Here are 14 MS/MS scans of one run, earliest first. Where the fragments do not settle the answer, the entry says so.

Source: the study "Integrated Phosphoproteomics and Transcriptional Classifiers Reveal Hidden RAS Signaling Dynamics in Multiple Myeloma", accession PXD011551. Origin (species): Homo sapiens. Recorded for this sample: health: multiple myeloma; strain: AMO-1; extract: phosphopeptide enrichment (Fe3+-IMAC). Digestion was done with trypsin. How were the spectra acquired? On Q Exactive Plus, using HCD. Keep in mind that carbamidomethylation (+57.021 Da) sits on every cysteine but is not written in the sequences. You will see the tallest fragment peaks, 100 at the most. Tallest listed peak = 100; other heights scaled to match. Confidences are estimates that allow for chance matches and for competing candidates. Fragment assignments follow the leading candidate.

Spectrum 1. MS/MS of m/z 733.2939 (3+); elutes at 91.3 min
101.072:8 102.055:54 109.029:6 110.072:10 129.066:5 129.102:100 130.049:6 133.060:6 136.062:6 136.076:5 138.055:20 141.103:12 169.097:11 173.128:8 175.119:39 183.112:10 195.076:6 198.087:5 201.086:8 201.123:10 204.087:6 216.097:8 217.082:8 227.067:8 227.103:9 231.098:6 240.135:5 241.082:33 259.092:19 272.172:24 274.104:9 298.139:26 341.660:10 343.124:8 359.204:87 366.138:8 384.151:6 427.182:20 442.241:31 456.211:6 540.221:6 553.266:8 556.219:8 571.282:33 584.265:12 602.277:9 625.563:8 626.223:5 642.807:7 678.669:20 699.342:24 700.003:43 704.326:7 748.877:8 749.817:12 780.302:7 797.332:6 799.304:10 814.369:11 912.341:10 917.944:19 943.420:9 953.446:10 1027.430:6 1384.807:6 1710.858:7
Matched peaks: y1 at 175.119, y3 at 359.204, y4 at 540.221, y6 at 797.332, y7 at 912.341, b2 at 201.123, b6 at 602.277, b7 at 699.342, y4-H3PO4 at 442.241, y5-H3PO4 at 571.282, y6-NH3 at 780.302, y7-H3PO4 at 814.369, y8-H3PO4 at 943.420, y13-H3PO4++ at 749.817, b2-H2O at 183.112, b5-H2O at 456.211, b6-H2O at 584.265, a2 at 173.128, internal SEG at 274.104, internal PAE at 298.139, internal PAEE at 427.182, Imm-Q at 101.072, Imm-E at 102.055
Sequence: LSEGSQPAEEEEDQET(+79.97)PSR
Conf.: 0.90
Order not fixed by the main ion series: L1-S2, E3-Q6, A8-E12, Q14-E15, P17-S18

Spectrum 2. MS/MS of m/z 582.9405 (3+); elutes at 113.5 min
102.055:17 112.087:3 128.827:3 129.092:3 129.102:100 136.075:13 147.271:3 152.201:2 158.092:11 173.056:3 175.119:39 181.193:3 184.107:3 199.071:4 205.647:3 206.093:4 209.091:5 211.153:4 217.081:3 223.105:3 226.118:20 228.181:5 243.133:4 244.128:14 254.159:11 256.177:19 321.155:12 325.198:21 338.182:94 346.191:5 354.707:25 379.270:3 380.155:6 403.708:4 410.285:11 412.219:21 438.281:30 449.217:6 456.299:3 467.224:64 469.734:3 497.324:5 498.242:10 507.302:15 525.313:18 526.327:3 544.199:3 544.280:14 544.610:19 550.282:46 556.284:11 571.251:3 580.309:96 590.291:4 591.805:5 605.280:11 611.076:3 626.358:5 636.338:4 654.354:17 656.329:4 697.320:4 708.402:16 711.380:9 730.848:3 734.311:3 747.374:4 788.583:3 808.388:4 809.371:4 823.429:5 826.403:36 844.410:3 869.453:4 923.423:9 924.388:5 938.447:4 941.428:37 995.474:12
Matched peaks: y1 at 175.119, y2 at 338.182, y3 at 467.224, y4 at 580.309, y5 at 708.402, y5++ at 354.707, y6 at 823.429, y6++ at 412.219, y7 at 938.447, y7++ at 469.734, y8 at 995.474, y8++ at 498.242, b2 at 256.177, b8 at 924.388, y1-NH3 at 158.092, y2-NH3 at 321.155, y3-H2O at 449.217, y5-NH3++ at 346.191, y6-NH3++ at 403.708, b3-H3PO4 at 325.198, b4-H3PO4 at 438.281, b5-H3PO4 at 525.313, b5-H2O at 605.280, b6-H3PO4 at 654.354, b7-H3PO4 at 711.380, b8-H3PO4 at 826.403, b9-H3PO4 at 941.428, b11-H3PO4++ at 591.805, b12-H3PO4++ at 656.329, a2 at 228.181, parent-H3PO4+++ at 550.282, internal GD at 173.056, internal SE-H2O at 199.071, internal SE at 217.081, internal IE at 243.133, internal DK at 244.128, internal VS(+79.97)I at 380.155, Imm-E at 102.055, Imm-R-NH3 at 112.087, Imm-Y at 136.075
Sequence: RVS(+79.97)ISEGDDKIEYR
Conf.: 0.95
Alternatives: RVSIS(+79.97)EGDDKIEYR (0.05)
Order not fixed by the main ion series: R1-V2, S3-E6

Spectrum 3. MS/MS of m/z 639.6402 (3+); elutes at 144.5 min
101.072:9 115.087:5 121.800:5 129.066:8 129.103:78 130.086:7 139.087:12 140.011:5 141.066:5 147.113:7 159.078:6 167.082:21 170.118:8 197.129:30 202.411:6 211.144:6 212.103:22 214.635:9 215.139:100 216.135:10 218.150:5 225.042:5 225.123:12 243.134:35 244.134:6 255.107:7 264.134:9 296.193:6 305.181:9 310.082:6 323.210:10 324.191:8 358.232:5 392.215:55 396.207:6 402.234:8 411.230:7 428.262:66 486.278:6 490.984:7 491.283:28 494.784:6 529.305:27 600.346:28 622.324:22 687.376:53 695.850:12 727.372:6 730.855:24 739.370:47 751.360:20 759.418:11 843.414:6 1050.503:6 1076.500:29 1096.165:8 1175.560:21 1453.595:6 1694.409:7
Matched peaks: y1 at 147.113, y2 at 218.150, y3 at 305.181, y4 at 392.215, y5 at 491.283, y6 at 622.324, y7 at 751.360, b2 at 243.134, y1-H2O at 129.103, y1-NH3 at 130.086, y11-H3PO4 at 1076.500, y14-H3PO4++ at 695.850, y15-H3PO4++ at 739.370, b2-H2O at 225.123, b3-H2O at 324.191, a2 at 215.139, internal GA at 129.066, internal SA-H2O at 141.066, internal SA at 159.078, internal SK at 216.135, internal VSSK at 402.234, Imm-Q at 101.072
Sequence: ELVSSKVS(+79.97)GAQEMVSSAK
Conf.: 0.90
Alternatives: ELVSS(+79.97)KVSGAQEMVSSAK (0.05)
Order not fixed by the main ion series: E1-L2, V3-Q11

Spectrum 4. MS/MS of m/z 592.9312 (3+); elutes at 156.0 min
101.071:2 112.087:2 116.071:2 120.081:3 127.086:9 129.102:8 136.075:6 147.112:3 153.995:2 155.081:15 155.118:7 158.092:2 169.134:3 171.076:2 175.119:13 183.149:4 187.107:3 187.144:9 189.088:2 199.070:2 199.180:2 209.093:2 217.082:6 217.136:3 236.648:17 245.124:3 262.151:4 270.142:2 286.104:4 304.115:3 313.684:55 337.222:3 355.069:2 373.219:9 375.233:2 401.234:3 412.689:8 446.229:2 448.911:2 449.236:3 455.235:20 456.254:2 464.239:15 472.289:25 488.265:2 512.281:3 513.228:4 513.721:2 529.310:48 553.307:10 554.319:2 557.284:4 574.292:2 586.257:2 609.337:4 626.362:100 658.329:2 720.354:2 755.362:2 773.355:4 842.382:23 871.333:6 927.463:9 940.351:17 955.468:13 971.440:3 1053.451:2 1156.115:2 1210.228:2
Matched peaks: y1 at 175.119, y2 at 262.151, y3 at 375.233, y4 at 472.289, y4++ at 236.648, y5 at 529.310, y6 at 626.362, y6++ at 313.684, b3 at 401.234, b4 at 488.265, b7 at 871.333, y1-NH3 at 158.092, y2-NH3 at 245.124, y5-NH3 at 512.281, y6-NH3 at 609.337, b5-H3PO4 at 557.284, b6-H3PO4 at 658.329, b7-H3PO4 at 773.355, b8-H3PO4 at 940.351, b9-H3PO4 at 1053.451, a2 at 217.136, internal PG-CO at 127.086, internal PG at 155.081, internal TD-CO at 189.088, internal TD-H2O at 199.070, internal TD at 217.082, Imm-R-NH3 at 112.087
Sequence: LMRSS(+79.97)TDS(+79.97)LPGPISR
Conf.: 0.70
Alternatives: LMRSST(+79.97)DS(+79.97)LPGPISR (0.20)

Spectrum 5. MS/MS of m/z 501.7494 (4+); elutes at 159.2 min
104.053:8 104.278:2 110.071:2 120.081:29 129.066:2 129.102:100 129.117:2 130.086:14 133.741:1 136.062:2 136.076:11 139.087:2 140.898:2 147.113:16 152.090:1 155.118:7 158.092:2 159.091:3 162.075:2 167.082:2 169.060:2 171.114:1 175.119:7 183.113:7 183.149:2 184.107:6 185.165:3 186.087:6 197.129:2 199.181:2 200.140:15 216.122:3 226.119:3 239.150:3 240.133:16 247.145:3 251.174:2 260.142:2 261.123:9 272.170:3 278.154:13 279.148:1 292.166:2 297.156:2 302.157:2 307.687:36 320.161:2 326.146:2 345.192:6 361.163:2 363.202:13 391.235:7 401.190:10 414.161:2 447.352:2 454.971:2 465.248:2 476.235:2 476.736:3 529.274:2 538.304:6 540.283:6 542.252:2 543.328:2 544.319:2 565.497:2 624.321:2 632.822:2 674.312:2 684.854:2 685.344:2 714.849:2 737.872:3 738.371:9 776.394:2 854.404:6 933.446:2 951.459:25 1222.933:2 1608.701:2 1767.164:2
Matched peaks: y1 at 147.113, y2 at 278.154, y3 at 391.235, y4 at 538.304, y8 at 854.404, y9 at 951.459, y9++ at 476.235, y10++ at 540.283, y12++ at 632.822, b2 at 200.140, b3 at 363.202, y1-H2O at 129.102, y1-NH3 at 130.086, y2-H2O at 260.142, y2-NH3 at 261.123, y9-H2O at 933.446, b2-NH3 at 183.113, b3-H2O at 345.192, b5-H3PO4 at 529.274, b14-H3PO4++ at 684.854, internal GQ-CO at 158.092, internal LG at 171.114, internal GQ at 186.087, internal KY at 292.166, internal PGGSD at 414.161, Imm-M at 104.053, Imm-F at 120.081, Imm-Y at 136.076
Sequence: AKYPS(+79.97)LGQKPGGSDFLMK
Conf.: 0.99
Order not fixed by the main ion series: A1-K2, P4-L6, G7-Q8, G11-D14

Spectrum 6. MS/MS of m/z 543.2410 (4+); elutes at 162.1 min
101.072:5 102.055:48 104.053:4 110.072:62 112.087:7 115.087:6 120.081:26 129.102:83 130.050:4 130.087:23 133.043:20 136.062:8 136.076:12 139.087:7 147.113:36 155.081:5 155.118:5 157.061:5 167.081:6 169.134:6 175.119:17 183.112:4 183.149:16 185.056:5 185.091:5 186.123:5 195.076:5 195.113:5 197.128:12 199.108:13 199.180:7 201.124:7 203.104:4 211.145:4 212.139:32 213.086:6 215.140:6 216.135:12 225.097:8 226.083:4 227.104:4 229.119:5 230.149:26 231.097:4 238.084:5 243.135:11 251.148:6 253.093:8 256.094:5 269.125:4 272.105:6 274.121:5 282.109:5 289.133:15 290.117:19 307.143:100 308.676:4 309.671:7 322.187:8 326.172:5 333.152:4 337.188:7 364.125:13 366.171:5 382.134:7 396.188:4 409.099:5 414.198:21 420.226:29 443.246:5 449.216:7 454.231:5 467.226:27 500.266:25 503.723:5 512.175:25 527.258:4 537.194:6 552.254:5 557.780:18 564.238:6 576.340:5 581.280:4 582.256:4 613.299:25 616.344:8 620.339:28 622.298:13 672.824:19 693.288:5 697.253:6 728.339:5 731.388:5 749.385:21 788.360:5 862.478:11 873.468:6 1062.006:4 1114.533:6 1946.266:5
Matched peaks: y1 at 147.113, y2 at 307.143, y3 at 420.226, y5 at 620.339, y6 at 749.385, y7 at 862.478, y8++ at 500.266, y9++ at 557.780, y10++ at 622.298, y11++ at 672.824, b2 at 230.149, b4 at 512.175, b6 at 697.253, y1-H2O at 129.102, y1-NH3 at 130.087, y2-H2O at 289.133, y2-NH3 at 290.117, y10-H2O++ at 613.299, y12-H2O++ at 728.339, b2-H2O at 212.139, b4-H3PO4 at 414.198, internal SL-H2O at 183.112, internal SL at 201.124, internal ET-CO at 203.104, internal ET-H2O at 213.086, internal LE-CO at 215.140, internal DH-CO at 225.097, internal ET at 231.097, internal LE at 243.135, internal HL at 251.148, internal DH at 253.093, internal IC at 274.121, internal EDH-H2O at 364.125, internal EDH at 382.134, internal LESL at 443.246, internal HLES at 467.226, Imm-E at 102.055, Imm-H at 110.072, Imm-C(cam) at 133.043
Sequence: KTS(+79.97)DANETEDHLESLICK
Conf.: 0.95
Order not fixed by the main ion series: K1-T2, S3-D4, A5-N6, S14-L15

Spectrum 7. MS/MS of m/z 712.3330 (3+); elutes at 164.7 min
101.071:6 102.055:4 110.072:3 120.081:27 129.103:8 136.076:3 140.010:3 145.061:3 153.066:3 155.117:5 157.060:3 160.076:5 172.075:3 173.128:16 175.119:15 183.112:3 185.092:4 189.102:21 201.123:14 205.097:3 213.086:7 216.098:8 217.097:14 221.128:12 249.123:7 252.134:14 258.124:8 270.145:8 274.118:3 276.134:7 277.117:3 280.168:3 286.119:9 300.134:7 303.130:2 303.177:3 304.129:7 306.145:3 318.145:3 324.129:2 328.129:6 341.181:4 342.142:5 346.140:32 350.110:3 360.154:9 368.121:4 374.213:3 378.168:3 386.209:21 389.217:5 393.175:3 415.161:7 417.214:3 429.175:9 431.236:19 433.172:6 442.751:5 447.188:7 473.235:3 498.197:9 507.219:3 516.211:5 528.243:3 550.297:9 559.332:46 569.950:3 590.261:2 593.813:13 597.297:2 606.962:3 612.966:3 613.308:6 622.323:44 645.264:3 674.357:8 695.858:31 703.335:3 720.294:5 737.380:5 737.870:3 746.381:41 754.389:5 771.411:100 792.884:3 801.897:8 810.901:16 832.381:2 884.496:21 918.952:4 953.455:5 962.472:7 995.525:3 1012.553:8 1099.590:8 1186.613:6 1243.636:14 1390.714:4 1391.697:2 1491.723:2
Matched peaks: y1 at 175.119, y2 at 303.177, y3 at 374.213, y4 at 431.236, y5 at 559.332, y5++ at 280.168, y6 at 674.357, y7 at 771.411, y7++ at 386.209, y8 at 884.496, y8++ at 442.751, y9 at 1012.553, y10 at 1099.590, y10++ at 550.297, y11 at 1186.613, y11++ at 593.813, y12 at 1243.636, y12++ at 622.323, y13 at 1390.714, y13++ at 695.858, y14++ at 746.381, y15++ at 810.901, b2 at 201.123, b3 at 368.121, y7-NH3 at 754.389, y9-NH3 at 995.525, y14-H2O++ at 737.380, y14-NH3++ at 737.870, y15-H2O++ at 801.897, y17-H3PO4++ at 918.952, y18-H3PO4++ at 962.472, b2-H2O at 183.112, b3-H3PO4 at 270.145, b3-H2O at 350.110, b4-H3PO4 at 417.214, a2 at 173.128, internal GS at 145.061, internal PD-CO at 185.092, internal FG at 205.097, internal PD at 213.086, internal SQ at 216.098, internal TF-CO at 221.128, internal TF at 249.123, internal FE at 277.117, internal SSQ at 303.130, internal TFG at 306.145, internal PDK at 341.181, internal GSSQ at 360.154, internal FET at 378.168, internal TFGS at 393.175, internal PDKGAQ at 597.297, Imm-Q at 101.071, Imm-E at 102.055, Imm-F at 120.081
Sequence: ISS(+79.97)FETFGSSQLPDKGAQR
Conf.: 0.95
Order not fixed by the main ion series: I1-S2

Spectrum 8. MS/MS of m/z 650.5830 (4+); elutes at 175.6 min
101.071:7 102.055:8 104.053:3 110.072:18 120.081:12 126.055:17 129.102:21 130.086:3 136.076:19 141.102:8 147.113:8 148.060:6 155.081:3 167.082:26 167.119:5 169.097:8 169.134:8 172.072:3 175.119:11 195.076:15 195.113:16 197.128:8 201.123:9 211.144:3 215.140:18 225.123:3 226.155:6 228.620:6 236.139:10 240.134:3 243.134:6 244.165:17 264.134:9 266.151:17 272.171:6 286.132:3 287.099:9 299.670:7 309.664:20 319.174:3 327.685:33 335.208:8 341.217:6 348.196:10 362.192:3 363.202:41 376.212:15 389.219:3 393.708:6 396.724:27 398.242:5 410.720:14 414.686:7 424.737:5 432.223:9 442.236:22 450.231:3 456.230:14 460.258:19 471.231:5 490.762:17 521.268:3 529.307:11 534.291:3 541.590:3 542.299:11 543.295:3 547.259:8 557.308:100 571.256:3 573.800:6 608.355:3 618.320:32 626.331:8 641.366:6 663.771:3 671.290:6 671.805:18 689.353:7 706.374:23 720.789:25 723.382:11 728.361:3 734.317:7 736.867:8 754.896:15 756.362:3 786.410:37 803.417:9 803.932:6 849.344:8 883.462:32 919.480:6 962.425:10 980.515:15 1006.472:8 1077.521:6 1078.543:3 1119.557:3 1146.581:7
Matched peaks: y1 at 175.119, y4 at 450.231, y5 at 521.268, y6 at 618.320, y6++ at 309.664, y7 at 689.353, y8 at 786.410, y8++ at 393.708, y9 at 883.462, y9++ at 442.236, y10 at 980.515, y10++ at 490.762, b2 at 243.134, b5 at 534.291, y4-H2O at 432.223, y12-H3PO4 at 1146.581, y12-H3PO4++ at 573.800, y15-H3PO4++ at 706.374, y16-H3PO4++ at 754.896, y17-H3PO4++ at 803.417, b2-H2O at 225.123, a1 at 102.055, a2 at 215.140, internal APA at 240.134, internal PPA at 266.151, internal PPPA at 363.202, internal PPPP at 389.219, internal PPPPA at 460.258, internal PPPPPA at 557.308
Sequence: ELPPPPPAPPPPPAPS(+79.97)PPPAPATSSR
Conf.: 0.98
Order not fixed by the main ion series: E1-L2, P6-S16, T23-S25

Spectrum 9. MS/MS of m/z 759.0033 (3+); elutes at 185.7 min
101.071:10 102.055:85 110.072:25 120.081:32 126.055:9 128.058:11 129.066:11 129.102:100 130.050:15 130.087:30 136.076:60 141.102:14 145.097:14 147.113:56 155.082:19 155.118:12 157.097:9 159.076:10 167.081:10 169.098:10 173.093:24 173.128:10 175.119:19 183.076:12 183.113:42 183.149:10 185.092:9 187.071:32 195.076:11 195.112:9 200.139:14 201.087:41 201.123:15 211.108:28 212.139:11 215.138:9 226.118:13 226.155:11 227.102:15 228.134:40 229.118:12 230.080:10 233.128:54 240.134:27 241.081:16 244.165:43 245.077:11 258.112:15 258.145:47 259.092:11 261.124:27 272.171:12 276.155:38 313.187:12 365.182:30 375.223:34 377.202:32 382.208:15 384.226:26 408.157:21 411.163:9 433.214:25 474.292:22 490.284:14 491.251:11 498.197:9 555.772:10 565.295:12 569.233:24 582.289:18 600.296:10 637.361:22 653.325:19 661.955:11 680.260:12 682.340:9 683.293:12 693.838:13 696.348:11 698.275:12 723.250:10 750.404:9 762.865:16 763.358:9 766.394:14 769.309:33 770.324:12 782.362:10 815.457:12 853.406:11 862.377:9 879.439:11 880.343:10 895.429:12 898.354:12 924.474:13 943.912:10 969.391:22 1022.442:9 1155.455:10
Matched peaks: y1 at 147.113, y2 at 276.155, y3 at 377.202, y4 at 490.284, y6 at 750.404, y7 at 879.439, y9++ at 565.295, y11++ at 693.838, y16+++ at 683.293, b2 at 228.134, y1-H2O at 129.102, y1-NH3 at 130.087, y2-H2O at 258.145, b2-NH3 at 211.108, a2 at 200.139, internal PYM(+15.99) at 408.157, Imm-E at 102.055, Imm-H at 110.072, Imm-Y at 136.076
Sequence: INPYM(+15.99)SS(+79.97)PCHIEM(+15.99)ILTEK
Conf.: 0.70
Alternatives: INPYM(+15.99)S(+79.97)SPCHIEM(+15.99)ILTEK (0.25)

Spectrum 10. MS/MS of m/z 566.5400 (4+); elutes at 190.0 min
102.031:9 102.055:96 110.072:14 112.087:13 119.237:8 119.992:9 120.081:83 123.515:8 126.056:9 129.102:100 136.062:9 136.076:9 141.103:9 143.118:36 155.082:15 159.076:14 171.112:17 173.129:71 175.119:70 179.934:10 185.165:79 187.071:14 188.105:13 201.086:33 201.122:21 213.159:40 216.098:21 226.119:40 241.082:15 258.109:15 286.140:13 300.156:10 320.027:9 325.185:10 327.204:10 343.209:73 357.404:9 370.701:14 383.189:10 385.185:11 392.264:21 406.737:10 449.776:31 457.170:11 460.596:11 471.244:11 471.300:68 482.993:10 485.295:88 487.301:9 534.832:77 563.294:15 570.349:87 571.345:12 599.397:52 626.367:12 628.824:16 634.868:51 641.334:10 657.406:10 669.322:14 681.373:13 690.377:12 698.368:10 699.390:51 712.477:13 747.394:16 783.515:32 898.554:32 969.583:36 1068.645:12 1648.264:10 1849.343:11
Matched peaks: y1 at 175.119, y3 at 343.209, y4 at 471.300, y5 at 599.397, y6 at 712.477, y7 at 783.515, y7++ at 392.264, y8 at 898.554, y8++ at 449.776, y9 at 969.583, y9++ at 485.295, y10 at 1068.645, y10++ at 534.832, y11++ at 570.349, y12++ at 634.868, y13++ at 699.390, b2 at 213.159, b3 at 327.204, y13-H2O++ at 690.377, b7-H3PO4 at 669.322, a2 at 185.165, internal AV-CO at 143.118, internal TG at 159.076, internal AV at 171.112, internal AD at 187.071, internal EA at 201.086, internal NT at 216.098, internal ADA at 258.109, internal VAD at 286.140, internal EAV at 300.156, Imm-E at 102.055, Imm-R-NH3 at 112.087
Sequence: VLNTGS(+79.97)DVEEAVADALKKPAR
Conf.: 0.70
Alternatives: VLNT(+79.97)GSDVEEAVADALKKPAR (0.30)

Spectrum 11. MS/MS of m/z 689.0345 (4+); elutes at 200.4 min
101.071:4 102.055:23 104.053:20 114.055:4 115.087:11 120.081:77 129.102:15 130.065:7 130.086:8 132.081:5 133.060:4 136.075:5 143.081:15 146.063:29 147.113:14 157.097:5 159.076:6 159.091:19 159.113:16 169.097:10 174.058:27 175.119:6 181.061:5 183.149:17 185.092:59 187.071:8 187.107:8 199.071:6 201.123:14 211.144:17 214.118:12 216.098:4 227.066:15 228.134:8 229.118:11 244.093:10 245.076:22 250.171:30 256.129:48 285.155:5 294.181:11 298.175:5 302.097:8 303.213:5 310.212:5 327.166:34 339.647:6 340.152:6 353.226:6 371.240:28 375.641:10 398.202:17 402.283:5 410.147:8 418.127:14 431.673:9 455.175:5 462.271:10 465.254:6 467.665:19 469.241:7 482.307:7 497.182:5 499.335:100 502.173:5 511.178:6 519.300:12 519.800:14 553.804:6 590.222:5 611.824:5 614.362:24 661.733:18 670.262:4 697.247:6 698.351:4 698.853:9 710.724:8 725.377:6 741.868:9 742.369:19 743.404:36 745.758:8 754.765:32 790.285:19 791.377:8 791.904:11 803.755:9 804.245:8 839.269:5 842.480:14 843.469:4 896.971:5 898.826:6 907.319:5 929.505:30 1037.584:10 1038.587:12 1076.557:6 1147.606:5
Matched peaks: y1 at 147.113, y2 at 303.213, y3 at 402.283, y4 at 499.335, y4++ at 250.171, y5 at 614.362, y6 at 743.404, y7 at 842.480, y8 at 929.505, y8++ at 465.254, y10 at 1147.606, b2 at 143.081, b3 at 214.118, b4 at 285.155, y1-H2O at 129.102, y1-NH3 at 130.086, y4-NH3 at 482.307, a2 at 115.087, internal AGD at 244.093, internal DAD at 302.097, internal PVR at 353.226, Imm-E at 102.055, Imm-F at 120.081, Imm-W at 159.091
Sequence: AAAAAAAGDS(+79.97)DS(+79.97)WDADAFSVEDPVRK
Conf.: 0.99
Order not fixed by the main ion series: A5-D16, A17-F18

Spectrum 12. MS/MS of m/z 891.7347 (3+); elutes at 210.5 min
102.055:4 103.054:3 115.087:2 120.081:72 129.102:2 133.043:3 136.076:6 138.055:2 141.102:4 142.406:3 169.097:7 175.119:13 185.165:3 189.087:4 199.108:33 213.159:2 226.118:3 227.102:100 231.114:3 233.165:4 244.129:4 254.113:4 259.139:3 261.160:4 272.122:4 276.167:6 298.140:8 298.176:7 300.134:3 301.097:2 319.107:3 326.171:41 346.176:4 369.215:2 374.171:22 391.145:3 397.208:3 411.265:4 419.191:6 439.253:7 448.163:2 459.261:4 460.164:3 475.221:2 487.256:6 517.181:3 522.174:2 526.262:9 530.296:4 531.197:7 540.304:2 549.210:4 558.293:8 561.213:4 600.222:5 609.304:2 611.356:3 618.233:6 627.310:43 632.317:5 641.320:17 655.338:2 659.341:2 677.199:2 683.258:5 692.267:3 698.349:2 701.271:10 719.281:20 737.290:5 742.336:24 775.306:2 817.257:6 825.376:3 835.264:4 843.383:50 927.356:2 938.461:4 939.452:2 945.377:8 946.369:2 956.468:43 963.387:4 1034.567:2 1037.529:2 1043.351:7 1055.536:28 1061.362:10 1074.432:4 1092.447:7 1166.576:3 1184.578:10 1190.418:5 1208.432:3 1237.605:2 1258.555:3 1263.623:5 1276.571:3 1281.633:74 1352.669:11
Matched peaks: y1 at 175.119, y2 at 276.167, y4 at 526.262, y5 at 627.310, y6 at 742.336, y7 at 843.383, y8 at 956.468, y9 at 1055.536, y10 at 1184.578, y11 at 1281.633, y11++ at 641.320, y12 at 1352.669, b2 at 189.087, b5 at 677.199, b7 at 835.264, b9 at 1061.362, b10 at 1208.432, y2-NH3 at 259.139, y5-H2O at 609.304, y7-H2O at 825.376, y8-H2O at 938.461, y9-H2O at 1037.529, y10-H2O at 1166.576, y11-H2O at 1263.623, y11-H2O++ at 632.317, b3-H3PO4 at 272.122, b4-H3PO4 at 419.191, b7-H3PO4 at 737.290, b7-H2O at 817.257, b9-H3PO4 at 963.387, b9-H2O at 1043.351, b10-H2O at 1190.418, internal AP-CO at 141.102, internal AP at 169.097, internal VL-CO at 185.165, internal TP at 199.108, internal VL at 213.159, internal PE at 227.102, internal FL-CO at 233.165, internal FL at 261.160, internal APE at 298.140, internal CGT-H2O at 301.097, internal CGT at 319.107, internal PEV at 326.171, internal PEF at 374.171, internal APEV at 397.208, internal PEVL at 439.253, internal TPEF at 475.221, internal PEFL at 487.256, internal PEVLT at 540.304, internal PEFLA at 558.293, Imm-E at 102.055, Imm-F at 120.081, Imm-C(cam) at 133.043, Imm-Y at 136.076
Sequence: TST(+79.97)FCGTPEFLAPEVLTDTSYTR
Conf.: 0.75
Alternatives: TS(+79.97)TFCGTPEFLAPEVLTDTSYTR (0.15); TSTFCGT(+79.97)PEFLAPEVLTDTSYTR (0.10)

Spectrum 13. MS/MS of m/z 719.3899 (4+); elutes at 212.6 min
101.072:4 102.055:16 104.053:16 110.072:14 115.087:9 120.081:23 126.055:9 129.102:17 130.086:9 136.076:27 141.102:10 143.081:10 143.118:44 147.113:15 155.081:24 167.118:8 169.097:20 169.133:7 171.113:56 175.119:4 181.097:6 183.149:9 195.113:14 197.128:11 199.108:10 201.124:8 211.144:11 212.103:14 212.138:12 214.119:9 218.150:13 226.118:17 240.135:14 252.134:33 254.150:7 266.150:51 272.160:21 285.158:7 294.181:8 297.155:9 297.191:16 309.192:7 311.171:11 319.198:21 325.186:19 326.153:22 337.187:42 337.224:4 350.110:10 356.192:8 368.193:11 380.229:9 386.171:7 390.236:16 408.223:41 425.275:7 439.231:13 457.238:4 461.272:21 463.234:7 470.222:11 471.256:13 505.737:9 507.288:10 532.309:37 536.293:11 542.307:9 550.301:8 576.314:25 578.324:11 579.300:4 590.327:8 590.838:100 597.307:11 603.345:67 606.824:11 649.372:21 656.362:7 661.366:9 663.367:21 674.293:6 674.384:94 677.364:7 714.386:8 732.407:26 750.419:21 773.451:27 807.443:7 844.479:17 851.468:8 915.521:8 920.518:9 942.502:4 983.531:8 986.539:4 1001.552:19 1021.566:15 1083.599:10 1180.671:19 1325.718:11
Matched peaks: y1 at 147.113, y2 at 218.150, y3 at 319.198, y4 at 390.236, y5 at 461.272, y6 at 532.309, y7 at 603.345, y8 at 674.384, y9 at 773.451, y11 at 915.521, y13++ at 542.307, y14 at 1180.671, y14++ at 590.838, b2 at 171.113, b3 at 272.160, b6 at 597.307, b8 at 807.443, b10 at 1021.566, y1-H2O at 129.102, y1-NH3 at 130.086, y2-NH3 at 201.124, b3-H2O at 254.150, b6-H2O at 579.300, a2 at 143.118, internal AA-CO at 115.087, internal PA-CO at 141.102, internal AA at 143.081, internal PG at 155.081, internal PP-CO at 167.118, internal PA at 169.097, internal TP-H2O at 181.097, internal PL-CO at 183.149, internal PP at 195.113, internal TP at 199.108, internal PL at 211.144, internal PGG at 212.103, internal AAA at 214.119, internal PAA at 240.135, internal PPA at 266.150, internal AAAA at 285.158, internal PAAA at 311.171, internal PGGL at 325.186, internal PPM at 326.153, internal PPAA at 337.187, internal PAT(+79.97) at 350.110, internal PPAAA at 408.223, internal PLLT at 425.275, internal PPMPL at 536.293, internal PPMPLL at 649.372, Imm-M at 104.053
Sequence: AVTPPMPLLTPAT(+79.97)PGGLPPAAAVAAAAATAK
Conf.: 0.70
Alternatives: AVTPPMPLLT(+79.97)PATPGGLPPAAAVAAAAATAK (0.15)

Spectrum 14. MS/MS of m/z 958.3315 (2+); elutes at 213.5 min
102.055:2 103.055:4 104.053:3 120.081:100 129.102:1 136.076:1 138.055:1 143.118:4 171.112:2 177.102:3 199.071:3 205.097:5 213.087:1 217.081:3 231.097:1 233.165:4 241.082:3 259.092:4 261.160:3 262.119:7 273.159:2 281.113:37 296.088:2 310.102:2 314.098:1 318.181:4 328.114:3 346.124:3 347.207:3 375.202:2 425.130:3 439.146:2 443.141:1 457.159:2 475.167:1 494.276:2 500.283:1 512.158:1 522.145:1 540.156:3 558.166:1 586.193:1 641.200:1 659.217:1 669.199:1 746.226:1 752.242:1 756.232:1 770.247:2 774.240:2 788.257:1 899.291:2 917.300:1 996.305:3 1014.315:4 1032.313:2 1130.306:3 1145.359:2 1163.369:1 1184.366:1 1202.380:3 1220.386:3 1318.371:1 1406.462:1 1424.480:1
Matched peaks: y2 at 281.113, b2 at 259.092, b3 at 346.124, b4 at 475.167, b9 at 1130.306, b11 at 1318.371, b2-H2O at 241.082, b3-H2O at 328.114, b4-H2O at 457.159, b5-H2O at 586.193, b7-H3PO4 at 788.257, b8-H3PO4 at 917.300, b10-H3PO4 at 1163.369, b11-H3PO4 at 1220.386, b13-H3PO4 at 1424.480, a1 at 102.055, a2 at 231.097, internal GL-CO at 143.118, internal GL at 171.112, internal GF-CO at 177.102, internal ES-H2O at 199.071, internal GF at 205.097, internal ES at 217.081, internal LF-CO at 233.165, internal LF at 261.160, internal GFG at 262.119, internal FGL at 318.181, internal GFGL at 375.202, Imm-M at 104.053, Imm-F at 120.081
Sequence: EESEES(+79.97)DEDMGFGLFD
Conf.: 0.99
Order not fixed by the main ion series: E5-D9, M10-G11, F12-L14, F15-D16